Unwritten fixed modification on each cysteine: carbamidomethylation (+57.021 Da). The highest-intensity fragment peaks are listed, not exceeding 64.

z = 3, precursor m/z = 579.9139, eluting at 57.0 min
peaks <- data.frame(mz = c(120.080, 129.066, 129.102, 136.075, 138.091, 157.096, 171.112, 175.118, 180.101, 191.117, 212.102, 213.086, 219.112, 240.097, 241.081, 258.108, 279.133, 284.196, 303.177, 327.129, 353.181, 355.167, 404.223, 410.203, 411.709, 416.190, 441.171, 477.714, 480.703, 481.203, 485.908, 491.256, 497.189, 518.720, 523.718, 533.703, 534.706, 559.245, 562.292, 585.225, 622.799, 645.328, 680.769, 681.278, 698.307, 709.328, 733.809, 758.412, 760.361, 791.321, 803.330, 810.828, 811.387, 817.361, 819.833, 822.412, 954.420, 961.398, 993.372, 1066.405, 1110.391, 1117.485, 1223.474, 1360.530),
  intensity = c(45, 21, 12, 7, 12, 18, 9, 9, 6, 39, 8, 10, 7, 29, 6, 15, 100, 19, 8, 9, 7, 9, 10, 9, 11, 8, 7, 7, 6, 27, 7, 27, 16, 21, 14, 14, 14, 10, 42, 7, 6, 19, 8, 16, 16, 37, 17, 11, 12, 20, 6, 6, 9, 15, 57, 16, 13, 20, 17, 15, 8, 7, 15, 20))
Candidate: VGDSFDYHCQLHPY, 99%
Modifications: only the fixed ones
Monoisotopic mass: 1736.7253 Da
Mass error: -3.1 ppm
Cleavages seen: 8 of 13
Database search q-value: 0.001
Source protein: Putative blue (Type 1) copper domain protein (NVIE_027550, A0A060HVG4)
Precursor neutral mass: 1736.720 Da
Termini: one end was not made by the enzyme
Order not shown by the fragments: S4-D6, C9-L11, P13-Y14
Annotation:
279.133	y(2)+
819.833	y(13)++
120.080	imm F
791.321	y(12)++
157.096	b(2)+
733.809	y(11)++
817.361	y(6)+
954.420	y(7)+
129.102	a(2)+
559.245	y(8)++
416.190	y(3)+
136.075	imm Y
477.714	y(7)++
1117.485	y(8)+
810.828	y(13)-H2O++

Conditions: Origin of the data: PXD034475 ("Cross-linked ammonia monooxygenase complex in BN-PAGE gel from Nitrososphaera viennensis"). Source organism: Nitrososphaera viennensis EN76. Sample conditions: strain: EN76; material: membrane protein complex (ammonia monooxygenase band); treatment: DSSO cross-linking; medium: freshwater medium with ammonium chloride and pyruvate, continuous culture; extract: DDM membrane extract, BN-PAGE band 7. Protein digestion was performed with trypsin. MS instrument: Q Exactive HF | fragmentation: HCD.